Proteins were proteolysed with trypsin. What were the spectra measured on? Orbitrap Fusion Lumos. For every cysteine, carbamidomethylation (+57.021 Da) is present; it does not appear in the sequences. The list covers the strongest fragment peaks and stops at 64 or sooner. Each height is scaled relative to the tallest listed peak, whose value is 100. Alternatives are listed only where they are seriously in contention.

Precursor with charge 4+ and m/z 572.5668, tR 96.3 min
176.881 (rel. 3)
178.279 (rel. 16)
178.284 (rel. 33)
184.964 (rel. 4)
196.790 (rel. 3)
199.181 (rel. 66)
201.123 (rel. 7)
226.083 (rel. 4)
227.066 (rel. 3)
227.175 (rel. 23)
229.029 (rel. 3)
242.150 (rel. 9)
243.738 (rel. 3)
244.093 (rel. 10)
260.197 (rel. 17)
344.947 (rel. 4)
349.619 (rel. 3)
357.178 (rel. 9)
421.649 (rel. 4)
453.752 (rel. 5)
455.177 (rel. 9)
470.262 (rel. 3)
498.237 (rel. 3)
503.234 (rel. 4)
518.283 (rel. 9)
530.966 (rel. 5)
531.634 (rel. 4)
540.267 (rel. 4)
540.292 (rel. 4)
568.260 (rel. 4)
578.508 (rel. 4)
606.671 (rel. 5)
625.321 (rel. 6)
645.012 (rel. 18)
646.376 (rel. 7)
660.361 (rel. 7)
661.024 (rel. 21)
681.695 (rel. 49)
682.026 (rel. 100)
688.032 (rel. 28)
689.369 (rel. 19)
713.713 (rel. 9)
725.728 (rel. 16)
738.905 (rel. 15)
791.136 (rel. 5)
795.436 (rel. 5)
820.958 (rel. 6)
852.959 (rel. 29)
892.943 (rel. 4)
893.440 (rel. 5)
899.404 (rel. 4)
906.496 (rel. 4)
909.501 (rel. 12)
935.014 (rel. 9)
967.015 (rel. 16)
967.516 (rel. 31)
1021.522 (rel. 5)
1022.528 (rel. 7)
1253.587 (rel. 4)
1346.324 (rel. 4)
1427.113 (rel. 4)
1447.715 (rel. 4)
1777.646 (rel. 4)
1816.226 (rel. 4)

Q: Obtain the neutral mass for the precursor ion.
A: Multiplying (m/z − 1.00728) by 4 gives a neutral mass of 2286.238 Da.

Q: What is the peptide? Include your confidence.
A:
1. LLQDIDLVKEVDM[+15.9949]LKEELK (very strong, 99%)

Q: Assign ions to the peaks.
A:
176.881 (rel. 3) none
178.279 (rel. 16) none
178.284 (rel. 33) none
184.964 (rel. 4) none
196.790 (rel. 3) none
199.181 (rel. 66) a2
201.123 (rel. 7) none
226.083 (rel. 4) none
227.066 (rel. 3) none
227.175 (rel. 23) b2
229.029 (rel. 3) none
242.150 (rel. 9) none
243.738 (rel. 3) none
244.093 (rel. 10) none
260.197 (rel. 17) y2
344.947 (rel. 4) none
349.619 (rel. 3) none
357.178 (rel. 9) int. LQD
421.649 (rel. 4) none
453.752 (rel. 5) y7++
455.177 (rel. 9) none
470.262 (rel. 3) b4
498.237 (rel. 3) none
503.234 (rel. 4) none
518.283 (rel. 9) y4
530.966 (rel. 5) none
531.634 (rel. 4) none
540.267 (rel. 4) none
540.292 (rel. 4) none
568.260 (rel. 4) none
578.508 (rel. 4) none
606.671 (rel. 5) y15+++
625.321 (rel. 6) y10++
645.012 (rel. 18) y16+++
646.376 (rel. 7) y5
660.361 (rel. 7) none
661.024 (rel. 21) none
681.695 (rel. 49) none
682.026 (rel. 100) none
688.032 (rel. 28) none
689.369 (rel. 19) y11++
713.713 (rel. 9) none
725.728 (rel. 16) none
738.905 (rel. 15) y12++
791.136 (rel. 5) none
795.436 (rel. 5) none
820.958 (rel. 6) y14-CH4SO++
852.959 (rel. 29) y14++
892.943 (rel. 4) none
893.440 (rel. 5) none
899.404 (rel. 4) none
906.496 (rel. 4) y7
909.501 (rel. 12) y15++
935.014 (rel. 9) y16-CH4SO++
967.015 (rel. 16) y16++
967.516 (rel. 31) y16++ isotope
1021.522 (rel. 5) y8
1022.528 (rel. 7) y17-NH3++
1253.587 (rel. 4) none
1346.324 (rel. 4) none
1427.113 (rel. 4) none
1447.715 (rel. 4) none
1777.646 (rel. 4) none
1816.226 (rel. 4) none

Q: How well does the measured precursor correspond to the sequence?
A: By calculation the m/z is 572.5671, which means an error of -0.5 ppm.

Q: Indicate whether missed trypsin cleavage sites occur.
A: Cleavage was missed after K9 and K15, for a total of 2.

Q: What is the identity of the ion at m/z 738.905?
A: The ion observed at m/z 738.905 is y12++. It represents the last 12 residues (VKEVDMLKEELK), charge 2+.